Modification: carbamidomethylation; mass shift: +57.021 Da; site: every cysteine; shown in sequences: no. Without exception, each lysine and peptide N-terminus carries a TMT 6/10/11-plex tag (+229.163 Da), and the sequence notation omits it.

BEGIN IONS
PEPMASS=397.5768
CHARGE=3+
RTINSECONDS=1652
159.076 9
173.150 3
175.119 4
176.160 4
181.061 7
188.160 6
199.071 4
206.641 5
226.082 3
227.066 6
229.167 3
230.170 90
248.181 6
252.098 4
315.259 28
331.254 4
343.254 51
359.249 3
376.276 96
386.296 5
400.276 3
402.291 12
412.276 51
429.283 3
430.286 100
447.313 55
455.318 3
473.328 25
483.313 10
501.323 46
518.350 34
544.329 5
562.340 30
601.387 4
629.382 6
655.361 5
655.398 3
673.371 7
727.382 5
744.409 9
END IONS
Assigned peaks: y1 (376.276), y2 (447.313), y3 (562.340), b1 (343.254), b2 (430.286), b3 (501.323), b4 (629.382), b5 (744.409), y1-NH3 (359.249), y3-H2O (544.329), y4-NH3 (673.371), b2-H2O (412.276), b3-H2O (483.313), b5-NH3 (727.382), a1 (315.259), a2 (402.291), a3 (473.328), a4 (601.387), int SA (159.076), tag ion (230.170)
Peptide: ISAQDAK
Confidence: 99%
Close rivals: n/a
Modified residues: only the fixed ones
Molecular formula: C46[13C]8H93N11[15N]2O16
Error: +1.1 ppm
Cleavages seen: 6 of 6
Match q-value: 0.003
Protein match: Enoyl-CoA hydratase, mitochondrial (ECHS1, P30084)
Organism: Homo sapiens
Precursor neutral mass: 1189.709 Da
Order not shown by the fragments: none

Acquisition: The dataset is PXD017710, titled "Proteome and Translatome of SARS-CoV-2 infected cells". The specimen is from Homo sapiens. The sample: run type: fraction series; material: cells; fraction: 4. Cleavage enzyme: trypsin. Acquisition details: instrument Q Exactive HF, fragmentation HCD.